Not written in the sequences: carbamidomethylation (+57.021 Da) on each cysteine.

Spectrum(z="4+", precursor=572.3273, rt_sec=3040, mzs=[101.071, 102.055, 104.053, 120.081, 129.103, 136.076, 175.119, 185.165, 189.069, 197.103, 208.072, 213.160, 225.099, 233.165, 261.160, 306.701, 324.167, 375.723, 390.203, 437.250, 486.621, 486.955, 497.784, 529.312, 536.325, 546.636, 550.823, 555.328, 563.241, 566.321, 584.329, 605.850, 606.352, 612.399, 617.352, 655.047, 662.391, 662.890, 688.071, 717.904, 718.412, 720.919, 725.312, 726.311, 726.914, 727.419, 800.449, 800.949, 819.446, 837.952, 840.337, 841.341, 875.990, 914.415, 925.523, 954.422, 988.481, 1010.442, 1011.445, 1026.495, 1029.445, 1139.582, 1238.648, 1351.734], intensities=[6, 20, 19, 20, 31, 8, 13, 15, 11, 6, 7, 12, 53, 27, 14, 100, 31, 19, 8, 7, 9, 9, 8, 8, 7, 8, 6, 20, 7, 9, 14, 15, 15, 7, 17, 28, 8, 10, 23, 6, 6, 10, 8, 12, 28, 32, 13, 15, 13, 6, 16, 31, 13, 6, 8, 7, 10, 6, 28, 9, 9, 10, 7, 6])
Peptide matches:
#1 SHVIVIGATNRPNSIDPALRR, 0.90
Modified residues: none
Chemical formula: C98H168N34O29
Matched intensity: 43%
Cleavages seen: 8 of 20
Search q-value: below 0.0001
Observed mass: 2285.280 Da
Order not shown by the fragments: S1-H2, G7-I15, P17-R20
Matched peaks: y(1) = 175.119, int(VI-CO) = 185.165, a(2) = 197.103, int(VI) = 213.160, b(2) = 225.099, y(5) 2+ = 306.701, b(3) = 324.167, b(4) = 437.250, b(5) = 536.325, y(15) 3+ = 546.636, b(11)-NH3 2+ = 566.321, y(16) 3+ = 584.329, y(5) = 612.399, y(17) 3+ = 617.352, y(18) 3+ = 655.047, y(19) 3+ = 688.071, y(6) = 727.419, y(15) 2+ = 819.446, b(16) 2+ = 837.952, y(16) 2+ = 875.990, y(17) 2+ = 925.523

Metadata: Sample details: material: tempeh; extract: SDS lysate, S-Trap tryptic peptides. Proteins were digested with trypsin. For these measurements the instrument was Orbitrap Exploris 480 and fragmentation was done by HCD.